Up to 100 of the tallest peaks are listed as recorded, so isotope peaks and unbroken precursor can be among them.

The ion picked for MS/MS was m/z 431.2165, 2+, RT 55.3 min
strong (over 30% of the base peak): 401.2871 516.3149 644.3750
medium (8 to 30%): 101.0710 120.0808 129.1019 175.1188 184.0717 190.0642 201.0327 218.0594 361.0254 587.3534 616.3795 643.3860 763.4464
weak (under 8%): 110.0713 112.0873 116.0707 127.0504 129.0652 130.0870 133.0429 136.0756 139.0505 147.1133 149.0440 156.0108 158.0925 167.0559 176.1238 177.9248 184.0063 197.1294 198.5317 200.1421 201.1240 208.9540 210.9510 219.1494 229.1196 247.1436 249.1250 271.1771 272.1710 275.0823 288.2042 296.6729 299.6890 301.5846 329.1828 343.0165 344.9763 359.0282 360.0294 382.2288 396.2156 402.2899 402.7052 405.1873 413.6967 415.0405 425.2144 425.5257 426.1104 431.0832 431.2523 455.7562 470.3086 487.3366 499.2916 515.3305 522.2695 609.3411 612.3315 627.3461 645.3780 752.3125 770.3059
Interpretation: GC[Carbamidomethyl]GAN[Deamidated]ILR [almost certain]
Modifications: carbamidomethylation on C2 and deamidation on N5; Molecular formula: C34H60N12O12S; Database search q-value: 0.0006; Precursor neutral mass: 860.418 Da
Labelled peaks:
- y1, 175.12
- y2, 288.20
- y3, 401.29
- y4, 516.31
- y5, 587.35
- y6, 644.38
- y7^2+, 402.71
- b2, 218.06
- b3, 275.08
- y1-NH3, 158.09
- y2-NH3, 271.18
- y4-NH3, 499.29
- y6-NH3, 627.35
- a2, 190.06
- int GA-CO, 101.07
- int GA, 129.07
- int N[Deamidated]I-CO, 201.12
- int N[Deamidated]I, 229.12
- Imm-R-NH3, 112.09
- Imm-C(cam), 133.04
- y1 13C, 176.12
- y3 13C, 402.29
- y6 13C, 645.38

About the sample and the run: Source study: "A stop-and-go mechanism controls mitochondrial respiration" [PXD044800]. The sample was sourced from Saccharomyces cerevisiae. The sample: material: mitochondria. The peptides result from digestion with trypsin. Source instrument: Orbitrap Exploris 480.